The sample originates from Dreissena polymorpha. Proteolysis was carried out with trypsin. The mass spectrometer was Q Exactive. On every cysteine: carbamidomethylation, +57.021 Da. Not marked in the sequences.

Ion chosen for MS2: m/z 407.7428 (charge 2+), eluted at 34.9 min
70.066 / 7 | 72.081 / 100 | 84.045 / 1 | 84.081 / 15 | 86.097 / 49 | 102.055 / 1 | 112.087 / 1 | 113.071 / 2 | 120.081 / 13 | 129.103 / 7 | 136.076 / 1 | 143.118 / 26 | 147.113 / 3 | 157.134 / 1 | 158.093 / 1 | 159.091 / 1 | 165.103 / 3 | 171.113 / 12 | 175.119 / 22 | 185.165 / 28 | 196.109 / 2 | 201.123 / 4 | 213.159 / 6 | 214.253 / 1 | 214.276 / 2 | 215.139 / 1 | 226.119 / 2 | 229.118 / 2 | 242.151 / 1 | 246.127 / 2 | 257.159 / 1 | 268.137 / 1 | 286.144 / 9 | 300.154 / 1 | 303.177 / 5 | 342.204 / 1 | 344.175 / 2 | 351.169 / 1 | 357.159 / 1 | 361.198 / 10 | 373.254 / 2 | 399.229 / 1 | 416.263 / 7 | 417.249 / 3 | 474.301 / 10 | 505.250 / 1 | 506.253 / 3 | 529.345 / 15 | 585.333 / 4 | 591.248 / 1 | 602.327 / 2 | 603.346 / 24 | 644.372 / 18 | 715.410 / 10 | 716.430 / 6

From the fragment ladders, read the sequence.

Taking the precursor at m/z 407.7428 with its charge of 2+, we get a neutral mass of 813.471 Da.

y ions: C-terminus first, starting mass water plus a proton (19.018):
y1 175.119: +156.101 = R
y2 303.177: +128.058 = Q
y3 416.263: +113.086 = L/I
y4 529.345: +113.082 = L/I
y5 644.372: +115.027 = D
y6 715.410: +71.038 = A
Difference between MH+ and the last y ion: 99.07 = V

Calculated mass 813.471 Da; matched peptide VADLIQR. The masses do not tell L from I, so that choice is not read from the ladders.

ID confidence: very high, 99%
Fragment assignments: 72.081 [immonium V], 84.045 [immonium Q-NH3], 86.097 [immonium L/I], 112.087 [immonium R-NH3], 143.118 [a2], 158.093 [y1-NH3], 171.113 [b2], 175.119 [y1], 201.123 [internal-DL-CO], 229.118 [internal-DL], 242.151 [internal-IQ], 300.154 [internal-ADL], 303.177 [y2], 342.204 [internal-DLI], 416.263 [y3], 529.345 [y4], 644.372 [y5], 715.410 [y6]